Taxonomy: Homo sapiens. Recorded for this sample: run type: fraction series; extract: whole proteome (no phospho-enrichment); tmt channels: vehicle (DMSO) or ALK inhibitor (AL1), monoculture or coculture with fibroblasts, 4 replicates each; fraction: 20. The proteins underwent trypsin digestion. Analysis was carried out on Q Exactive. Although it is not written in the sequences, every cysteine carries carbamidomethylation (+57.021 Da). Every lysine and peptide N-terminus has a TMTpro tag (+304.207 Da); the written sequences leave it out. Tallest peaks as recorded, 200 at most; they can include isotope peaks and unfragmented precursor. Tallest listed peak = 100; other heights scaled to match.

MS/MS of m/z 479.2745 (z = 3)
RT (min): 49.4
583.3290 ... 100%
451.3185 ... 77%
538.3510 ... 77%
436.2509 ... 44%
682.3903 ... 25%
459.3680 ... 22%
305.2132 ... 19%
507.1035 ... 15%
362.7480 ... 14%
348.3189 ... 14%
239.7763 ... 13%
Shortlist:
1. MFVSESK - 99%
Modified residues: only the fixed ones
Precursor error: -1.5 ppm
Matched intensity: 58%
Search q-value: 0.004
From protein: Protein XRP2 (RP2, O75695)
Organism: Homo sapiens
Measured neutral mass: 1434.802 Da
What each peak is: 451.3185 y1, 538.3510 y2, 436.2509 b1, 682.3903 b3, 305.2132 tag ion